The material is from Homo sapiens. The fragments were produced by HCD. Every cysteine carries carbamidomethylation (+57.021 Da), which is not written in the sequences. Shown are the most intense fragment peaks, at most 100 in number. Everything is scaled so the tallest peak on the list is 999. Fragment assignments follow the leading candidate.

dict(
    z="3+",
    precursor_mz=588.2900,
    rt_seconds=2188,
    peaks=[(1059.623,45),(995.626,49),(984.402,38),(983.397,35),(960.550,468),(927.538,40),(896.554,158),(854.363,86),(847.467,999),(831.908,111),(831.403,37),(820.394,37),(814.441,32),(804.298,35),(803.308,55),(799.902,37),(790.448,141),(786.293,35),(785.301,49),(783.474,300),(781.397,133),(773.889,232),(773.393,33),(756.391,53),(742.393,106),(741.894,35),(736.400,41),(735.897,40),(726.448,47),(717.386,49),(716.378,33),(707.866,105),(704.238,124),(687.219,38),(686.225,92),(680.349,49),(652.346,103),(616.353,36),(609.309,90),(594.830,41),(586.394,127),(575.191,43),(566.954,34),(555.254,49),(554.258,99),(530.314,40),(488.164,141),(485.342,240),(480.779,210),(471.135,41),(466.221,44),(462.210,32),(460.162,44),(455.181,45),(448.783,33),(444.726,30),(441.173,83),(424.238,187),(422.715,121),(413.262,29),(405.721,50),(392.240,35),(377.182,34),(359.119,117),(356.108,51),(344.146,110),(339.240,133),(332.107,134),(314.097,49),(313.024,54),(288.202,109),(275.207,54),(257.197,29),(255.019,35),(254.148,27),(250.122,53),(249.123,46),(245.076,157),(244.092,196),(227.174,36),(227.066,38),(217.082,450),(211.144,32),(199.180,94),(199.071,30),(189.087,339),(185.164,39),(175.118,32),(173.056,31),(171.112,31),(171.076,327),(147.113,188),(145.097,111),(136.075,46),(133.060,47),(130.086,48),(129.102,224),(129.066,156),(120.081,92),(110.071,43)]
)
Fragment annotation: 129.10 (y1-18) | 130.09 (y1-17) | 147.11 (y1) | 171.11 (internal-LG) | 189.09 (a2) | 199.07 (b2-18) | 211.14 (internal-PL) | 217.08 (b2) | 227.07 (internal-DE-18) | 244.09 (internal-DQ) | 245.08 (internal-DE) | 257.20 (y2-18) | 275.21 (y2) | 314.10 (b3-18) | 332.11 (b3) | 339.24 (internal-PLK) | 344.15 (internal-DEV) | 359.12 (internal-DDQ) | 392.24 (y8-64^2+) | 424.24 (y8^2+) | 448.78 (y9-64^2+) | 460.16 (b4) | 480.78 (y9^2+) | 485.34 (y4) | 488.16 (internal-DQDE) | 530.31 (y10^2+) | 566.95 (prec-64^3+) | 575.19 (b5) | 586.39 (y5) | 594.83 (y11^2+) | 652.35 (y12^2+) | 686.23 (b6-18) | 704.24 (b6) | 707.87 (y13-17^2+) | 716.38 (y13^2+) | 726.45 (y7-64) | 741.89 (y14-64^2+) | 773.89 (y14^2+) | 783.47 (y8-64) | 785.30 (b7-18) | 790.45 (y7) | 803.31 (b7) | 831.40 (y15^2+) | 847.47 (y8) | 896.55 (y9-64) | 960.55 (y9) | 995.63 (y10-64) | 1059.62 (y10)
Putative IDs:
* TDDQDEVLGGM[Oxidation]TPLKK [0.99]
Chemical formula: C73H123N19O29S; Calculated mass: 1761.8455 Da; Precursor error: +1.5 ppm; Explained intensity: 67%; Observed mass: 1761.848 Da; Order taken from the database: G10-M11, P13-L14